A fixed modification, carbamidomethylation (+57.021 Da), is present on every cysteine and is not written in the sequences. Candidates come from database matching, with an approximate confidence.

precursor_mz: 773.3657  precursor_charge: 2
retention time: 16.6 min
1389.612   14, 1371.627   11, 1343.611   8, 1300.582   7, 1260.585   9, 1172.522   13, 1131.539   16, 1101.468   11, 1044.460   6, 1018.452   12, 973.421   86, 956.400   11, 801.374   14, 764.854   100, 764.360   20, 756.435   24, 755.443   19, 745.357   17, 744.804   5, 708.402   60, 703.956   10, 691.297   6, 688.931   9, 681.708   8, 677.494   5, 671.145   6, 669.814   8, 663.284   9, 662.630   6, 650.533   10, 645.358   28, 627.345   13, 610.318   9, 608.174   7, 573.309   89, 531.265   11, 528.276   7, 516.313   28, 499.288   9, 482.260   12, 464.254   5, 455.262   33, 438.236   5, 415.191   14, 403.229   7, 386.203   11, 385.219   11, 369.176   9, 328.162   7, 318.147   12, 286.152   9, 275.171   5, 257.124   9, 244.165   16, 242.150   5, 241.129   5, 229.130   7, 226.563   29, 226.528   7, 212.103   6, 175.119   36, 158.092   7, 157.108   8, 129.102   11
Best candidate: REEIGSEGDAGAQAR - secure
Mods: none | Chemical formula: C60H100N22O26 | Theoretical neutral mass: 1544.7179 Da | Share of listed intensity explained: 53% | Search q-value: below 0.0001 | Protein match: M18 family aminopeptidase (Ferpe_0782, H9UBK6) | Taxon: Fervidobacterium pennivorans | Peptide ends: one end was not made by the enzyme | Order taken from the database: G5-E7, G8-D9
Assigned peaks: y1 +R at 175.119 | y6 at 573.309 | y8 +GD at 745.357 | y11 +GSE at 1018.452 | y12 +I at 1131.539 | y13 +E at 1260.585 | y14 +E at 1389.612 | b2 +RE at 286.152 | b3 +E at 415.191 | b4 +I at 528.276 | b7 +GSE at 801.374 | b9 +GD at 973.421 | b10 +A at 1044.460 | b11 +G at 1101.468 | b12 +A at 1172.522 | b13 +Q at 1300.582 | b14 +A at 1371.627 | y1-H2O at 157.108 | y1-NH3 at 158.092 | y2-NH3 at 229.130 | b9-NH3 at 956.400 | a14 at 1343.611 | prec-H2O++ at 764.360 | prec-NH3++ at 764.854 | internal GAQ at 257.124 | internal AGAQ at 328.162

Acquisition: The sample originates from Fervidobacterium pennivorans DSM 9078. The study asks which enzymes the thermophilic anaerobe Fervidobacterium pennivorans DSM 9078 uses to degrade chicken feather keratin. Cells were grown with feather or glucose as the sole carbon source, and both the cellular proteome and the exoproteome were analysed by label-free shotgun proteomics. Sample conditions: strain: DSM 9078; genome: CP003260. Digestion: trypsin. Data were collected on Orbitrap Exploris 480.